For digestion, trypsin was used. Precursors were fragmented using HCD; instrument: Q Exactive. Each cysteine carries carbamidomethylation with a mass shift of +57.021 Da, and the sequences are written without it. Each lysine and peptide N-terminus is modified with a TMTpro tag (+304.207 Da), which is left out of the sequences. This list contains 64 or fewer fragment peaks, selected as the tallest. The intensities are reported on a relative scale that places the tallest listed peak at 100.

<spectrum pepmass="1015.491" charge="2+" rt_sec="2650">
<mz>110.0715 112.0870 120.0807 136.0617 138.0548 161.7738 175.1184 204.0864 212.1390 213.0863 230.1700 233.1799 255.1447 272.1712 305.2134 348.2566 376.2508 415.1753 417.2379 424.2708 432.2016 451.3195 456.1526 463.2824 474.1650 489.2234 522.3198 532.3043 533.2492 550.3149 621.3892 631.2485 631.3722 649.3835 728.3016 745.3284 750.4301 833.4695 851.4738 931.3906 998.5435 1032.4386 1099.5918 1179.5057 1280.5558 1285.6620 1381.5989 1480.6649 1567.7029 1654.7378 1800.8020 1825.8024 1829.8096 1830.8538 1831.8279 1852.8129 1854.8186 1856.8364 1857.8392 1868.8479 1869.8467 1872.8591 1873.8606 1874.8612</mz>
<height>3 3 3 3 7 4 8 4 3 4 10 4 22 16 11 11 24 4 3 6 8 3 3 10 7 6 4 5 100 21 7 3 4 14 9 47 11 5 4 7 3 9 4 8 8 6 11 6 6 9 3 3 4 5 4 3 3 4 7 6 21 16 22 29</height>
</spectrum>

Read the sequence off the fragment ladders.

From precursor m/z 1015.491 and charge 2+, the neutral mass comes to 2028.967 Da.

y-ion ladder, read starting at the C-terminus, from H2O plus a proton (19.018):
y1 175.1184: +156.1006 = R
y2 272.1712: +97.0528 = P
y3 432.2016: +160.0304 = C(+57.02)
y4 533.2492: +101.0476 = T
y6 745.3284: +212.0792 = tentatively D + P, order unknown
y? 931.3906: +186.0622 = tentatively W, or A + D, or E + G, order unknown
y? 1032.4386: +101.0480 = T
y? 1179.5057: +147.0671 = F
y? 1280.5558: +101.0501 = T
y? 1381.5989: +101.0431 = T
y? 1480.6649: +99.0660 = V
y? 1567.7029: +87.0380 = S
y? 1654.7378: +87.0349 = S
MH+ minus the last y ion: 375.24 = A with the terminal +304.21

b series, reading in from the N-terminus, initial value a proton (1.007):
b1 376.2508: +375.2435 = A with the terminal +304.21
b2 463.2824: +87.0316 = S
b3 550.3149: +87.0325 = S
b4 649.3835: +99.0686 = V
b5 750.4301: +101.0466 = T
b6 851.4738: +101.0437 = T
b7 998.5435: +147.0697 = F
b8 1099.5918: +101.0483 = T
b? 1285.6620: +186.0702 = tentatively W, or A + D, or E + G, order unknown

These singly charged ions give only part of the sequence: ASSVTTFT(186.0702 Da)(212.0792 Da)TCPR.

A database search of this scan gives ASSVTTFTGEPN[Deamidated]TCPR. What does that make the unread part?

GE weighs 186.064, for the gap of 186.0702.
PN[Deamidated] weighs 212.080, for the gap of 212.0792.
Calculated mass 2028.975 Da; observed 2028.967 Da.

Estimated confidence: almost certain, 99%
Peak assignments:
533.25,y4
745.33,y6
376.25,b1
255.14,y2-NH3
550.31,b3
272.17,y2
649.38,b4
348.26,a1
305.21,cleaved tag
750.43,b5
1381.60,y12
463.28,b2
1654.74,y15
728.30,y6-NH3
1032.44,y9
1179.51,y10
1280.56,y11
175.12,y1
432.20,y3
621.39,a4
474.17,PN[Deamidated]TC internal
931.39,y8
1285.66,b10
1567.70,y14
1480.66,y13
833.47,b6-H2O
532.30,b3-H2O
851.47,b6
213.09,PN[Deamidated] internal
1099.59,b8
522.32,a3
415.18,y3-NH3
631.37,b4-H2O
112.09,imm R-NH3
631.25,y5-NH3
998.54,b7
120.08,imm F